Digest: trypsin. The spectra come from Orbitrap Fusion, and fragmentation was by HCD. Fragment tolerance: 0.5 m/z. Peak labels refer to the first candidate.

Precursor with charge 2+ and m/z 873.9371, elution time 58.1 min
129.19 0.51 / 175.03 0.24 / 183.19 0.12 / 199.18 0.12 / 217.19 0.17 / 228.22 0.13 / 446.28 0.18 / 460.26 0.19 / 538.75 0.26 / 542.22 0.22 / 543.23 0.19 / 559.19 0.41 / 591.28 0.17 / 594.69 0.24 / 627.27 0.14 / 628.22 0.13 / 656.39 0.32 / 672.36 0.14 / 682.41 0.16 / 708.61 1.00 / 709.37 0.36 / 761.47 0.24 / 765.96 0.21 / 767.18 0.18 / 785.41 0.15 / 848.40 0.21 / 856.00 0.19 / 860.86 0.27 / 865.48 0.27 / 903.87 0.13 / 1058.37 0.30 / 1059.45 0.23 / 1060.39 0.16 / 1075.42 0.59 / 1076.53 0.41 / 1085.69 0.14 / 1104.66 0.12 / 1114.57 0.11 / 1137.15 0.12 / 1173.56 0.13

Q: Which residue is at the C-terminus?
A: Arginine, R.

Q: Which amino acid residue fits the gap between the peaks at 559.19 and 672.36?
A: The peaks are 113.17 apart, matching leucine or isoleucine (L/I) with residue mass 113.08.

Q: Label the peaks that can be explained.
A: 175.03 [y1], 199.18 [b2-H2O], 217.19 [b2], 446.28 [b4], 542.22 [b5-NH3], 559.19 [b5], 591.28 [y4], 594.69 [y9^2], 672.36 [b6], 708.61 [y11^2], 765.96 [y12^2], 1058.37 [y8-NH3], 1059.45 [y8-NH3+i], 1075.42 [y8], 1076.53 [y8+i]

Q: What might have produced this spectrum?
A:
  SEDNLIPEEEFLRR, 0.99

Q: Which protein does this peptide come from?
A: Splicing factor 3A subunit 1 (sf3a1.L, Q6GPA9), residues 696 to 709.

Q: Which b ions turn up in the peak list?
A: b2, b4, b5 and b6.

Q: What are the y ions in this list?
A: y1, y4, y8, y9, y11 and y12.